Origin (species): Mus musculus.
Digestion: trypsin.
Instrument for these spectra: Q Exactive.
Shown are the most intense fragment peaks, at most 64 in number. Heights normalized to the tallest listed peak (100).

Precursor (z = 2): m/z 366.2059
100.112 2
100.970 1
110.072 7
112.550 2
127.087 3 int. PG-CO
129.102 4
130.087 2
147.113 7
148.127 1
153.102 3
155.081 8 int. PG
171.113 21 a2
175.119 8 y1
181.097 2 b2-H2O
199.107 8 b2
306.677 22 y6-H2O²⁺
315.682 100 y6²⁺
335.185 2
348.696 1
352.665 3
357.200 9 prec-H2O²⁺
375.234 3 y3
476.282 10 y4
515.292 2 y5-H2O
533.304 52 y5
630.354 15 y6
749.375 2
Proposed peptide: TPGTSIR, probability 99%
Modifications: none
Chemical formula: C30H54N10O11
Calculated mass: 730.3974 Da
Error: -0.1 ppm
Bonds covered: 5 of 6
Observed mass: 730.397 Da
Order taken from the database: S5-I6